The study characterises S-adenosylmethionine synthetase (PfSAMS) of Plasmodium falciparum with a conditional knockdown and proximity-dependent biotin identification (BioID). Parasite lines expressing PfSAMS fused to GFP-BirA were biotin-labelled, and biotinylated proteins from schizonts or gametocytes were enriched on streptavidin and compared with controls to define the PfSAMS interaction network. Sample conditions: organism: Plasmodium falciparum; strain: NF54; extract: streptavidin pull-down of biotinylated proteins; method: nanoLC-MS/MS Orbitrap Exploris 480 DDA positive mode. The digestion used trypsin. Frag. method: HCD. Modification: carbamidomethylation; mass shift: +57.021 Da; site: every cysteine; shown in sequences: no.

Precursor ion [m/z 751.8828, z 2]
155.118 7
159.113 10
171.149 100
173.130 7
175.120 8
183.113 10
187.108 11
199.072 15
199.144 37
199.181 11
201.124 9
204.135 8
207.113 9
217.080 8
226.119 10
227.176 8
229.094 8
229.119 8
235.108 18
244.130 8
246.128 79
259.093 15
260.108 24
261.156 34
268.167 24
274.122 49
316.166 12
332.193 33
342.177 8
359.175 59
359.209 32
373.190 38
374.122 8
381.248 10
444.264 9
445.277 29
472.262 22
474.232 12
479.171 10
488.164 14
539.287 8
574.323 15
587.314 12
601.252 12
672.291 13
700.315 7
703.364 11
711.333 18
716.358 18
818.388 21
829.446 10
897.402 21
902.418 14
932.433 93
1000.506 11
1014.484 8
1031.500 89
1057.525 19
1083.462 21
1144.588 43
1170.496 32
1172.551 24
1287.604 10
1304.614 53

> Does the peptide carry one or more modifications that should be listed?
No modification to report.

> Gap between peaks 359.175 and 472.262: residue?
The difference is 113.087, which corresponds to leucine or isoleucine (L/I), residue mass 113.084.

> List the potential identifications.
VVCLVNDEELANK
Confidence: 99%

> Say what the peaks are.
- 261.156: y2+
- 332.193: y3+
- 445.277: y4+
- 574.323: y5+
- 703.364: y6+
- 818.388: y7+
- 932.433: y8+
- 1031.500: y9+
- 1144.588: y10+
- 1304.614: y11+
- 199.144: b2+
- 359.175: b3+
- 472.262: b4+
- 244.130: y2-NH3+
- 1014.484: y9-NH3+
- 1287.604: y11-NH3+
- 171.149: a2+
- 444.264: a4+
- 246.128: int. CL-CO
- 259.093: int. EE
- 260.108: int. VC
- 274.122: int. CL
- 373.190: int. VCL
- 374.122: int. DEE
- 488.164: int. NDEE